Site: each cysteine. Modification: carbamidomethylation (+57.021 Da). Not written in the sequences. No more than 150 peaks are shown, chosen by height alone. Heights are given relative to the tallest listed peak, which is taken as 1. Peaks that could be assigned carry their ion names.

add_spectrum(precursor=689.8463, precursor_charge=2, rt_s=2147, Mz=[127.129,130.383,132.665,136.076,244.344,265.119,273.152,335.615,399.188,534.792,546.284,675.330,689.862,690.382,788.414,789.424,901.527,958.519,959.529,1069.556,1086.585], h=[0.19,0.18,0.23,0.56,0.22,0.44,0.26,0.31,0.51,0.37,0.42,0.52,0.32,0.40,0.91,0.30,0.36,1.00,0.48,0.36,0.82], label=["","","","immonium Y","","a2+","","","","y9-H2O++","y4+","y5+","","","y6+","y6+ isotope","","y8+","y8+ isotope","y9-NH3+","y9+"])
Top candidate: YEQGILEELER [99%]
Molecular formula: C60H95N15O22
Precursor error: +0.3 ppm
Backbone bonds with an ion: 5 of 10
Protein: tRNA threonylcarbamoyladenosine biosynthesis protein TsaE (tsaE, A0A0D8FX79)
Protein positions: 89-99
Order taken from the database: Y1-E2, G4-I5, E8-R11

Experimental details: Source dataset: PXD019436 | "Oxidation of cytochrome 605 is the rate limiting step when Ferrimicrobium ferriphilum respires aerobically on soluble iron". Sample: Ferrimicrobium acidiphilum DSM 19497. Sample details: strain: DSM 19497; material: cells. Protease: trypsin. Precursors were fragmented using HCD; instrument: Orbitrap Fusion.